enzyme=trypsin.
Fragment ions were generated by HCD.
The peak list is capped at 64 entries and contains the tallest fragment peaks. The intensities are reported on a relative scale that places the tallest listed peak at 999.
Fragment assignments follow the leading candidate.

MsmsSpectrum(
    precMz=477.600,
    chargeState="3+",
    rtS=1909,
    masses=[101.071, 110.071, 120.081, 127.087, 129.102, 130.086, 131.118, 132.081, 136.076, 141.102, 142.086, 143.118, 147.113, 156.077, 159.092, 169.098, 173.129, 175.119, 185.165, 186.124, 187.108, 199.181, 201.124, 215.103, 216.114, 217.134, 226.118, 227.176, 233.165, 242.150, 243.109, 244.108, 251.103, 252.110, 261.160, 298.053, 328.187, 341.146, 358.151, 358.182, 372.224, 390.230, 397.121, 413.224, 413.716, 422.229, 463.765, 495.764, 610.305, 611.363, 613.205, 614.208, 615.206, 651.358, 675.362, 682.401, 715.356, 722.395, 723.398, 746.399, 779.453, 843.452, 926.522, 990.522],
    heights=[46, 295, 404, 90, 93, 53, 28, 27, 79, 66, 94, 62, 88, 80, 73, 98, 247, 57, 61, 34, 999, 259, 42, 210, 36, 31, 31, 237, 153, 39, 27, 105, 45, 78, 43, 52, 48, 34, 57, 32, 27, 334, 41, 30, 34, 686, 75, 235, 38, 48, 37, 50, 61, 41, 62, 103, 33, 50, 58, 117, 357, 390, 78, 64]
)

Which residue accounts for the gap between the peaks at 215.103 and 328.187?
The gap comes to 113.084. The residue that fits is leucine or isoleucine (L/I), residue mass 113.084.

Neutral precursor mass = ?
Applying (m/z − 1.00728) × 3 yields 1429.778 Da.

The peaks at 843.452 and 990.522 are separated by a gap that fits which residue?
A gap of 147.070 fits phenylalanine (F), residue mass 147.068.

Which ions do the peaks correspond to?
101.071 imm. Q, 120.081 imm. F, 129.102 y1-H2O, 130.086 y1-NH3, 141.102 internal PA-CO, 147.113 y1, 169.098 internal PA, 187.108 a2, 199.181 internal IL-CO, 215.103 b2, 226.118 internal PQ, 227.176 internal IL, 233.165 internal LF-CO, 261.160 internal LF, 328.187 b3, 372.224 y3, 390.230 y7-CH4SO++, 413.716 y7-NH3++, 422.229 y7++, 463.765 y8-CH4SO++, 495.764 y8++, 611.363 y5-CH4SO, 675.362 y5, 682.401 y6-CH4SO, 746.399 y6, 779.453 y7-CH4SO, 843.452 y7, 926.522 y8-CH4SO, 990.522 y8

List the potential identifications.
DVILFPAM(ox)RPQK (confidence 0.99)

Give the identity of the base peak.
It is a2 at m/z 187.108: the first 2 residues (DV), charge 1+, minus CO.

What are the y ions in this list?
y1, y3, y5, y6, y7 and y8.

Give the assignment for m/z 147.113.
Ion: y1. m/z: 147.113. Corresponds to the last residue (K), charge 1+.